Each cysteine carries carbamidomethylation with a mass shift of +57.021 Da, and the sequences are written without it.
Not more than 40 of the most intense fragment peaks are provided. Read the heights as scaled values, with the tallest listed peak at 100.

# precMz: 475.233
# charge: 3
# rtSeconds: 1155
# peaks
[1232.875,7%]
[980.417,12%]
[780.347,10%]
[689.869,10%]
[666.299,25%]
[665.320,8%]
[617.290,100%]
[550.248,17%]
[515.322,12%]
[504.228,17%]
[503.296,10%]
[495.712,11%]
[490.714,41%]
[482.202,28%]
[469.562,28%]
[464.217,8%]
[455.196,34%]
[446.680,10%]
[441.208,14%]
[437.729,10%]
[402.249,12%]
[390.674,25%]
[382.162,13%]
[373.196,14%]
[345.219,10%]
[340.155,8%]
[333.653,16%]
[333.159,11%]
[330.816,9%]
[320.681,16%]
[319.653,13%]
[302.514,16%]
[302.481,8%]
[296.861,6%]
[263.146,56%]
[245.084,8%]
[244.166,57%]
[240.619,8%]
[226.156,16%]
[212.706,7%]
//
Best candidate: HRGEGENEAVTPK (prob. 0.90)
PTMs: none; Formula: C58H94N20O22; Matched intensity: 47%; Bond coverage: 7 of 12; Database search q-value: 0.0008; Residues whose order the peaks leave open: H1-E4, G5-E6, P12-K13
Fragment matches: [(226.156, "y2-H2O+"), (240.619, "b4++"), (244.166, "y2+"), (333.653, "b6++"), (345.219, "y3+"), (382.162, "b7-NH3++"), (390.674, "b7++"), (446.680, "b8-NH3++"), (455.196, "b8++"), (469.562, "precursor-NH3+++"), (482.202, "b9-NH3++"), (490.714, "b9++"), (515.322, "y5+"), (666.299, "b6+"), (780.347, "b7+"), (980.417, "b9+")]

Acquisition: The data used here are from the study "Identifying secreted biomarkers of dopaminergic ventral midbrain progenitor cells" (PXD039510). Source species: Homo sapiens. Experimental condition: method: label-free LC-MS/MS, Q Exactive HF-X. Proteins were proteolysed with trypsin. Dissociation method: HCD.